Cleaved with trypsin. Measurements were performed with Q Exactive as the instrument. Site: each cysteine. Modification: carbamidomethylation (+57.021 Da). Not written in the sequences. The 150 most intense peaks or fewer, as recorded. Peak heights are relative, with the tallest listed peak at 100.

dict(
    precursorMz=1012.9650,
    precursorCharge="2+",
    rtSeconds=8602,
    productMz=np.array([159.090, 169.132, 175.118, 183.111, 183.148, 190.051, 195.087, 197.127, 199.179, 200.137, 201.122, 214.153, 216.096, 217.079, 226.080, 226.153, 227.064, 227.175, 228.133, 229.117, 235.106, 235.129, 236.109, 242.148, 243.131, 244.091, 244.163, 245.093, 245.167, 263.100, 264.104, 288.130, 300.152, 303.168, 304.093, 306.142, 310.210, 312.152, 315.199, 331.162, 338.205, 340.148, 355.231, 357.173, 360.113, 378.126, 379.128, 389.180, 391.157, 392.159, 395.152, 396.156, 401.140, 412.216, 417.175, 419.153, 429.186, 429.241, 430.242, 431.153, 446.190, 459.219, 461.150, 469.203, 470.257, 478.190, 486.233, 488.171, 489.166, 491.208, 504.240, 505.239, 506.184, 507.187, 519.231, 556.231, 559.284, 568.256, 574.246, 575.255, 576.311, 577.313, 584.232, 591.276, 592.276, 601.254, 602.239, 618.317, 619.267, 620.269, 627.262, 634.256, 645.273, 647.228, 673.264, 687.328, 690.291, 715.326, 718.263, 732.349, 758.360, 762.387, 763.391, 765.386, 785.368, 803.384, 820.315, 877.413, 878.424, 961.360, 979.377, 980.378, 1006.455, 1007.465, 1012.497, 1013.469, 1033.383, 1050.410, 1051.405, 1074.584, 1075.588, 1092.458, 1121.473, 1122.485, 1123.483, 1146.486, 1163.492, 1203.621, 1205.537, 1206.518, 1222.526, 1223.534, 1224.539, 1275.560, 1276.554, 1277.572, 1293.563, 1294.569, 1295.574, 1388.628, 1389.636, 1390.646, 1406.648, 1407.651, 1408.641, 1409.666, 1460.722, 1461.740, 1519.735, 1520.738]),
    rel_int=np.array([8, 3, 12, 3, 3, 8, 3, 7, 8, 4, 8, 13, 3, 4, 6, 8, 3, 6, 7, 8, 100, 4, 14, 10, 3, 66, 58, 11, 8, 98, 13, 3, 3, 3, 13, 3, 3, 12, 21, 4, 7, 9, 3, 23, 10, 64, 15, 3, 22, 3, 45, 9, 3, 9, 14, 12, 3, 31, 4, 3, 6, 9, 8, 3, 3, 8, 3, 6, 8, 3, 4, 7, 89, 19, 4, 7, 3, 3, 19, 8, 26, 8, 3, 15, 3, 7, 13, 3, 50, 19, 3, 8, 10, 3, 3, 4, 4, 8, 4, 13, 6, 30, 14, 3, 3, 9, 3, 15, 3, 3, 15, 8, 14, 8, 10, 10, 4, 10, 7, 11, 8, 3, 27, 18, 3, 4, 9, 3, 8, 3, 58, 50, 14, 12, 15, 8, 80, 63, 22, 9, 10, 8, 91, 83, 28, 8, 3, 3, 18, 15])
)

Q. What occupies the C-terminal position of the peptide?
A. Lysine (K).

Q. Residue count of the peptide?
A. The peptide is 17 residues long.

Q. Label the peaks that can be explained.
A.
235.106: a2
263.100: b2
1406.648: y12
506.184: b4
1407.651: y12 M+1
1293.563: y11
244.091: int DQ
378.126: b3
1294.569: y11 M+1
244.163: y2
1222.526: y10
1223.534: y10 M+1
619.267: b5
429.241: y4
762.387: y6
1121.473: y9
576.311: y5
357.173: int DQI
1295.574: y11 M+2
391.157: int FDQ
315.199: y3
507.187: b4 M+1
620.269: b5 M+1
1519.735: y13
1122.485: y9 M+1
1520.738: y13 M+1
1276.554: y11-H2O M+1
379.128: b3 M+1
877.413: y7
591.276: a5
1224.539: y10 M+2
763.391: y6 M+1
1006.455: y8
236.109: a2 M+1
214.153: int QI-CO
732.349: b6
602.239: b5-NH3
264.104: b2 M+1
1275.560: y11-H2O
245.093: int DQ M+1
242.148: int QI
1389.636: y12-H2O M+1
360.113: b3-H2O
1388.628: y12-H2O
412.216: y4-NH3
803.384: b7
226.153: y2-H2O
245.167: y2 M+1
1007.465: y8 M+1
159.090: immonium W
1390.646: y12-H2O M+2
461.150: int TDED
577.313: y5 M+1
715.326: b6-NH3
199.179: int IL-CO
478.190: a4
601.254: b5-H2O
227.175: int IL
488.171: b4-H2O
504.240: int FDQI
217.079: int TD
430.242: y4 M+1
519.231: int WFNA
216.096: int DQ-CO
592.276: a5 M+1
392.159: int FDQ M+1
1123.483: y9 M+2
559.284: y5-NH3
355.231: int QIL
431.153: int EDW
470.257: int DQIL

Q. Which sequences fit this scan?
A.
1. DFDQILATDEDWFNAPK (0.99)

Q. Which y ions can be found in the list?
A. y2, y3, y4, y5, y6, y7, y8, y9, y10, y11, y12 and y13.

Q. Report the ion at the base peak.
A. m/z 235.106 is due to a2, that is, the first 2 residues (DF), charge 1+, minus CO.